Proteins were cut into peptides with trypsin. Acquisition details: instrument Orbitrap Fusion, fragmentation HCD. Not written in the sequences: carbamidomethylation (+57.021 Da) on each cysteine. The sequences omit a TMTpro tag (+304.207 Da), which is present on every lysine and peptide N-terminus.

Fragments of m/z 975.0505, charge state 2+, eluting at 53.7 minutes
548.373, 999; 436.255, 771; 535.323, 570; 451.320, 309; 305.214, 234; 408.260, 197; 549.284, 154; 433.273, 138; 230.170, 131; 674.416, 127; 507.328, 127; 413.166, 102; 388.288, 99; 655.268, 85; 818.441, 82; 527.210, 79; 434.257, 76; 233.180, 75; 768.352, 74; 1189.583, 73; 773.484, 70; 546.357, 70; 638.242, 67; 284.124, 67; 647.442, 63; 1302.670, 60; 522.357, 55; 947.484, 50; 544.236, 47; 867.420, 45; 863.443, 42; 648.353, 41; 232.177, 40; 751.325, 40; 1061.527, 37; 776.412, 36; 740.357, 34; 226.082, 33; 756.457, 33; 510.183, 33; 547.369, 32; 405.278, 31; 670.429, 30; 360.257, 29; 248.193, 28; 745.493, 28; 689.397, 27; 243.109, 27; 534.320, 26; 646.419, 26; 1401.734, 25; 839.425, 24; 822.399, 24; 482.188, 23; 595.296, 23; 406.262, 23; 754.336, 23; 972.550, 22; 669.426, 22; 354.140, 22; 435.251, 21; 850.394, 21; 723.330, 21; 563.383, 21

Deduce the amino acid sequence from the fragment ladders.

Precursor neutral mass is 1948.086 Da (m/z 975.0505, charge state 2+).

Reading from the C-terminal end, the y series starts at water plus a proton (19.018):
y1 451.320: +432.302 = K(+304.21)
y2 548.373: +97.053 = P
y3 647.442: +99.069 = V
Remainder from the last y ion to MH+: 1301.65 = a stretch that the mass alone does not identify

b series from the N-terminal end, starting value H+ (1.007):
b1 436.255: +435.248 = M with the terminal +304.21
b2 535.323: +99.068 = V
b4 689.397: +154.074 = a gap, perhaps G + P
b5 818.441: +129.044 = E
b6 947.484: +129.043 = E
b7 1061.527: +114.043 = N
b8 1189.583: +128.056 = Q
b9 1302.670: +113.087 = L/I
b10 1401.734: +99.064 = V
(MH+ - H2O) less the final b ion: 529.35 = a gap, perhaps K(+304.21) + P

Sequence with mass gaps: MV[154.074 Da]EENQLVPK. Read L as L or I.

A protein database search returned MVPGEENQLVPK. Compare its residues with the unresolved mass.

PG weighs 154.074, for the gap of 154.074.
Calculated mass 1948.095 Da; observed 1948.086 Da.

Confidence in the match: 99%
Annotated peaks: 243.11 = int(NQ), 284.12 = int(PGE), 305.21 = tag ion, 408.26 = a1, 413.17 = int(PGEE), 436.26 = b1, 451.32 = y1, 507.33 = a2, 527.21 = int(PGEEN), 535.32 = b2, 548.37 = y2, 647.44 = y3, 655.27 = int(PGEENQ), 689.40 = b4, 818.44 = b5, 947.48 = b6, 1061.53 = b7, 1189.58 = b8, 1302.67 = b9, 1401.73 = b10